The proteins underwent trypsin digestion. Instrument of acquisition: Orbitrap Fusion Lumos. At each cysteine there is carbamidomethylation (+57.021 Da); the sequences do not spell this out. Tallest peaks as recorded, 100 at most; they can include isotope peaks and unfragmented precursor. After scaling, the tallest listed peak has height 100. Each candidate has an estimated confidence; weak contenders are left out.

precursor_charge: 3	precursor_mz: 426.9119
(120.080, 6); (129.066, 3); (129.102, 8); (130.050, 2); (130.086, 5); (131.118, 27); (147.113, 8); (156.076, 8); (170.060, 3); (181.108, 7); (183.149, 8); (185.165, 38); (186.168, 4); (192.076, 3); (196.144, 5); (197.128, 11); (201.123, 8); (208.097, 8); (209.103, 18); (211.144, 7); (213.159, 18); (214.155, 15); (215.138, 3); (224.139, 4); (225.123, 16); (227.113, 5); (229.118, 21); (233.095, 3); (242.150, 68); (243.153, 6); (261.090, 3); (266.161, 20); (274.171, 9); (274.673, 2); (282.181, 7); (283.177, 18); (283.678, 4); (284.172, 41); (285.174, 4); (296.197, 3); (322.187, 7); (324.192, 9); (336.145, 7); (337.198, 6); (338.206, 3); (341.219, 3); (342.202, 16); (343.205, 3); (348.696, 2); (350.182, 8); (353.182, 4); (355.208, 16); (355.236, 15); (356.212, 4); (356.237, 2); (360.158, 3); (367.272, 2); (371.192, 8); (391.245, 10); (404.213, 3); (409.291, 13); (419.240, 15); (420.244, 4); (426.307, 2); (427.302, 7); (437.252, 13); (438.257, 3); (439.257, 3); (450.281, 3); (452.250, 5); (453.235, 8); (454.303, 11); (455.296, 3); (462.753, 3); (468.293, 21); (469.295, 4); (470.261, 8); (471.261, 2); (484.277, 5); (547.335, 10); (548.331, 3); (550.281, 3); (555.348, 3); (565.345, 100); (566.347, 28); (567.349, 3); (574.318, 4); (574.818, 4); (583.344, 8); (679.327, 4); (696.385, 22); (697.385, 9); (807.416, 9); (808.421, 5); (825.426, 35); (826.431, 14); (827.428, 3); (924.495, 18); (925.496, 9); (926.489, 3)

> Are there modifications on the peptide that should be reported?
No.

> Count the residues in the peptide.
11 residues in total.

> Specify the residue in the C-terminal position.
Lysine (K).

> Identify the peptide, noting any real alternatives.
1. LQIVEMPLAHK, very strong

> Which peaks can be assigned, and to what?
147.113 y1
284.172 y2
355.208 y3
468.293 y4
565.345 y5
283.177 y5^2+
696.385 y6
348.696 y6^2+
825.426 y7
924.495 y8
462.753 y8^2+
242.150 b2
355.236 b3
454.303 b4
583.344 b5
129.102 y1-H2O
130.086 y1-NH3
266.161 y2-H2O
337.198 y3-H2O
450.281 y4-H2O
807.416 y7-H2O
404.213 y7-H2O^2+
574.318 y10-H2O^2+
224.139 b2-H2O
225.123 b2-NH3
338.206 b3-NH3
214.155 a2
426.307 a4
555.348 a5
181.108 internal AH-CO
183.149 internal PL-CO
185.165 internal IV-CO
201.123 internal VE-CO
209.103 internal AH
211.144 internal PL
213.159 internal IV
229.118 internal VE
233.095 internal EM-CO
261.090 internal EM
282.181 internal PLA
322.187 internal LAH
324.192 internal IVE-H2O
341.219 internal QIV
342.202 internal IVE
360.158 internal VEM
419.240 internal PLAH
470.261 internal QIVE
186.168 internal IV-CO isotope
243.153 b2 isotope
283.678 y5^2+ isotope
285.174 y2 isotope
343.205 internal IVE isotope
356.212 y3 isotope
356.237 b3 isotope
420.244 internal PLAH isotope
469.295 y4 isotope
471.261 internal QIVE isotope
566.347 y5 isotope
567.349 y5 2nd isotope
574.818 y10-H2O^2+ isotope
697.385 y6 isotope
808.421 y7-H2O isotope
826.431 y7 isotope
827.428 y7 2nd isotope
925.496 y8 isotope

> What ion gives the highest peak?
For m/z 565.345, the assignment is y5: the last 5 residues (PLAHK), charge 1+.

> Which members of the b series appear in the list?
b2, b3, b4 and b5.

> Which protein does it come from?
Serpin H1 (SERPINH1, P50454), residues 253 to 263.

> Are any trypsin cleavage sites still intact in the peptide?
No, none.